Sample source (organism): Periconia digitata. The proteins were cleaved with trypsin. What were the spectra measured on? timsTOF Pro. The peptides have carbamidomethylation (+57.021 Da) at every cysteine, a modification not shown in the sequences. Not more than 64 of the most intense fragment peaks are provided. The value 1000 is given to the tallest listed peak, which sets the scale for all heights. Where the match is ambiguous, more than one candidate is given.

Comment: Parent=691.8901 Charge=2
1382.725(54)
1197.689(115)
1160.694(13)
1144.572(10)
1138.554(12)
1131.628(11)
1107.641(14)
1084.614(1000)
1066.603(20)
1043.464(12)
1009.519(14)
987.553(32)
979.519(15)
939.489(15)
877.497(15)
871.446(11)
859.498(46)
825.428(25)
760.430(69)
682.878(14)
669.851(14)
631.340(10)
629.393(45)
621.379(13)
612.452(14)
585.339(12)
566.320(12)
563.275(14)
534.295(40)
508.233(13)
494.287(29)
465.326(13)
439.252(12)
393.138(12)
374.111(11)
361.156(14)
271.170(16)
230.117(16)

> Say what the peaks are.
a3: 271.170
y8^2+: 494.287
y9-17^2+: 534.295
y5: 629.393
precursor-18^2+: 682.878
y6: 760.430
y7: 859.498
y8: 987.553
y9: 1084.614
y10: 1197.689

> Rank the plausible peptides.
1. ANIPQVMQQLLK (secure)

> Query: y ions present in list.
y5, y6, y7, y8, y9 and y10.

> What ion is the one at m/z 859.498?
At m/z 859.498: y7, corresponding to the last 7 residues (VMQQLLK), charge 1+.

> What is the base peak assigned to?
The peak at m/z 1084.614 is the ion y9, which here means the last 9 residues (PQVMQQLLK), charge 1+.

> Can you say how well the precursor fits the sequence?
The calculated m/z equals 691.8949; accordingly, the error equals -6.9 ppm.